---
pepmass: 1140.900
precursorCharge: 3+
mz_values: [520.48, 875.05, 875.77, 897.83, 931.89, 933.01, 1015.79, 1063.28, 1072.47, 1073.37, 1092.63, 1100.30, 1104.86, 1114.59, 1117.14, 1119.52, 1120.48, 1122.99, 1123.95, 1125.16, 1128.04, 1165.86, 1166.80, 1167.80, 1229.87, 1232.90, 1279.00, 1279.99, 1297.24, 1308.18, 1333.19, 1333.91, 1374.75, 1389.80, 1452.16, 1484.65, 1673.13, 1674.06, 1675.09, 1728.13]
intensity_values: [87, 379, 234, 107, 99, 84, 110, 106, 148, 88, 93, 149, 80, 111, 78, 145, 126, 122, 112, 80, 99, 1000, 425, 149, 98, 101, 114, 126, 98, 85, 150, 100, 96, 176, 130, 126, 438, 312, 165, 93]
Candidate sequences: {"TTEQAILSDSAQQDALPMEILPSGEFQPLYK": "low"}
Measured neutral mass: 3419.678 Da
Explained peaks:
y4	520.48
y15^2	875.05
y16^2	931.89
b19^2 or y18-H2O^2	1015.79
b20-H2O^2	1063.28
b20^2	1072.47
y10	1165.86
y10 13C	1166.80
y11	1279.00
b16	1673.13
b16 13C	1674.06

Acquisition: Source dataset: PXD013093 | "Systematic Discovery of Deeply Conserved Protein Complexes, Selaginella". The sample was taken from Selaginella moellendorffii. Native extract in Tris/NaCl/NP40 buffer; SEC or triple-column ion exchange (PolyWax, PolyWax, PolyCAT) HPLC fractionation; SP3 or ultrafiltration buffer exchange, reduction/alkylation, trypsin digest, C18 desalting; 75 min data-dependent LC-MS/MS on Orbitrap Fusion/Lumos. Sample details: run type: fraction series; material: green tissue; extract: native protein extract, size exclusion chromatography; fraction: SEC fraction 30. Proteins were subjected to digestion with trypsin. The mass spectrometer was Orbitrap Fusion Lumos. The fragment scans are low resolution (about ±0.5 m/z).